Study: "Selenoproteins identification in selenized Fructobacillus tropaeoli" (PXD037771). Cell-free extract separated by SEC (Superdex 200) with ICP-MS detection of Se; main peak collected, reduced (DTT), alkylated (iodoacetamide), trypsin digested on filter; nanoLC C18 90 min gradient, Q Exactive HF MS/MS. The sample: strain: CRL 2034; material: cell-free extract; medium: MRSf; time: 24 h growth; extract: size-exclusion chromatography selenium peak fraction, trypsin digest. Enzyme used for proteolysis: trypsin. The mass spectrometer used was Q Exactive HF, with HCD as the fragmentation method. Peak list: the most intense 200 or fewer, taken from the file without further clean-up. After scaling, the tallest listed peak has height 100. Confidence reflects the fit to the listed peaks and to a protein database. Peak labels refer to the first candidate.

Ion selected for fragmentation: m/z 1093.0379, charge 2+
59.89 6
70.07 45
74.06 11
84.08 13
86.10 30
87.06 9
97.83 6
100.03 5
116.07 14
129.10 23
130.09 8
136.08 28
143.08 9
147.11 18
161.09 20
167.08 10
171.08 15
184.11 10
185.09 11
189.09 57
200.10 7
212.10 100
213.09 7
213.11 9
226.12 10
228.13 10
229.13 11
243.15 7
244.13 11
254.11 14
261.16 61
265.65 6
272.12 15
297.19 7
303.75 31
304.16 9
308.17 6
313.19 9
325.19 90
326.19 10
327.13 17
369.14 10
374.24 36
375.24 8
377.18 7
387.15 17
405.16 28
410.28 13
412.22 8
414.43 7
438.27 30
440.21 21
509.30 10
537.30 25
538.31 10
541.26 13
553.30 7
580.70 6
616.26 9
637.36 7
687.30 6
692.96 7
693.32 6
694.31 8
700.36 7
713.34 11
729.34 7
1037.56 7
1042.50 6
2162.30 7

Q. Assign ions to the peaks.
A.
147.11 → y1
261.16 → y2
374.24 → y3
537.30 → y4
700.36 → y5
189.09 → b2
405.16 → b4
616.26 → b6
729.34 → b7
129.10 → y1-H2O
130.09 → y1-NH3
243.15 → y2-H2O
244.13 → y2-NH3
171.08 → b2-H2O
272.12 → b3-H2O
387.15 → b4-H2O
161.09 → a2
313.19 → int(LAQ)
325.19 → int(PNL)
327.13 → int(DPN)
438.27 → int(PNLL)
440.21 → int(DPNL)
509.30 → int(PNLLA)
70.07 → imm. P
74.06 → imm. T
84.08 → imm. K-NH3
86.10 → imm. L/I
87.06 → imm. N
136.08 → imm. Y
326.19 → int(PNL) isotope
375.24 → y3 isotope
538.31 → y4 isotope

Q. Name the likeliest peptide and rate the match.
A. STTDPNLLAQISEDYYLNK [almost certain, 99%]

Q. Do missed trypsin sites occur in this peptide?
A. Zero missed sites.

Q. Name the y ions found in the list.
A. y1, y2, y3, y4 and y5.

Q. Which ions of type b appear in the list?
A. b2, b4, b6 and b7.

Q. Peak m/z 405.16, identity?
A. The ion b4 gives the peak at m/z 405.16; it corresponds to the first 4 residues (STTD), charge 1+.